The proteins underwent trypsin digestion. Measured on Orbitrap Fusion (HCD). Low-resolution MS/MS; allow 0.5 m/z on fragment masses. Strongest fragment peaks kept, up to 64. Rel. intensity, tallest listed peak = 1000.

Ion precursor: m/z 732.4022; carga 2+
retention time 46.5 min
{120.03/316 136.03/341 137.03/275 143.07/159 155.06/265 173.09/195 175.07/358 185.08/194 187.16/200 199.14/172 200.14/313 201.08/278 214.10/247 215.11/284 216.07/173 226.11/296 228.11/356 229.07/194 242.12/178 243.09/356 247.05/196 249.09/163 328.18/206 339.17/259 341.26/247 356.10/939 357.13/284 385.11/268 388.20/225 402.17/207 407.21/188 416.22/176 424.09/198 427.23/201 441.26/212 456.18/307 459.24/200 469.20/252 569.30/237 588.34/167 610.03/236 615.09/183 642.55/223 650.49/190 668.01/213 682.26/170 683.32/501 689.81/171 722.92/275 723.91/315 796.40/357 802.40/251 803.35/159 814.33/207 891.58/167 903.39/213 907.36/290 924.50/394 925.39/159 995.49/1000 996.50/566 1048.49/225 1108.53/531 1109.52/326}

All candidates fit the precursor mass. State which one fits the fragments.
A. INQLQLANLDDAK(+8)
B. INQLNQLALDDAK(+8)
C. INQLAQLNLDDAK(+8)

Best fit: C
The number of matched b and y ions is 11 for A, 11 for B and 14 for C.

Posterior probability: 99%
Peaks accounted for: 995.49 = y9; 356.10 = b3; 996.50 = y9 13C; 1108.53 = y10; 683.32 = y6; 924.50 = y8; 796.40 = y7; 228.11 = b2; 1109.52 = y10 13C; 200.14 = a2; 456.18 = y4; 226.11 = y2; 357.13 = b3 13C; 155.06 = y1; 339.17 = b3-17; 469.20 = b4; 341.26 = y3; 569.30 = y5; 441.26 = a4; 328.18 = a3; 925.39 = y8 13C